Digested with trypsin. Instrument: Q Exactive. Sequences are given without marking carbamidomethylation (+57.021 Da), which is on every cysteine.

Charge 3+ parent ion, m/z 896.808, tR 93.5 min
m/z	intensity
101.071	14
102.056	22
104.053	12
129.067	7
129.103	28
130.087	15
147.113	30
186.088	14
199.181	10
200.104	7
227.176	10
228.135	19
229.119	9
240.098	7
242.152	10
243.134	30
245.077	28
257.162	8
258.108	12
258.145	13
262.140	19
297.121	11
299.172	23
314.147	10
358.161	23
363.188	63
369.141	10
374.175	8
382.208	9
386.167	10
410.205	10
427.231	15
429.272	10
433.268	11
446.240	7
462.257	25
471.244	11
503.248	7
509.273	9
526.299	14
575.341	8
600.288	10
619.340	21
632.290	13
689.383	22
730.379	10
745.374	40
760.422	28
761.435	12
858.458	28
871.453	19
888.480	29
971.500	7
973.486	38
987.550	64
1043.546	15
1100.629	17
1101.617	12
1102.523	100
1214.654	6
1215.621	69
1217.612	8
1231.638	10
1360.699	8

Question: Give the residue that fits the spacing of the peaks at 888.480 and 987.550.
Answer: The residue matching the gap of 99.070 is valine (V), residue mass 99.068.

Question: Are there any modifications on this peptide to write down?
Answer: Modifications to report: none.

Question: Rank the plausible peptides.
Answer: GTSKEEIIDELLEMLVQANLVTDK, firm

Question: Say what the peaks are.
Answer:
- b10, 1102.523
- b11, 1215.621
- y9, 987.550
- y3, 363.188
- b7, 745.374
- b9, 973.486
- y1, 147.113
- int(EI), 243.134
- y8, 888.480
- int(DE), 245.077
- b8, 858.458
- y7, 760.422
- y1-H2O, 129.103
- y4, 462.257
- int(IDE), 358.161
- int(VQA), 299.172
- y6, 689.383
- immonium E, 102.056
- y8-NH3, 871.453
- y2, 262.140
- int(VQ), 228.135
- y10, 1100.629
- y1-NH3, 130.087
- int(QANL), 427.231
- immonium Q, 101.071
- int(AN), 186.088
- b6, 632.290
- int(KE), 258.145
- immonium M, 104.053
- int(EIID), 471.244
- int(QAN), 314.147
- int(II), 227.176
- int(II-CO), 199.181
- int(ID), 229.119
- int(LEM), 374.175
- y5, 575.341
- int(QA), 200.104
- b5, 503.248
- y11-NH3, 1214.654

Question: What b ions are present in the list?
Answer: b5, b6, b7, b8, b9, b10 and b11.

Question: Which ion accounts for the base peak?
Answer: The peak at m/z 1102.523 comes from b10, that is, the first 10 residues (GTSKEEIIDE), charge 1+.

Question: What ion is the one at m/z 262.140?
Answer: m/z 262.140, ion y2, the last 2 residues (DK), charge 1+.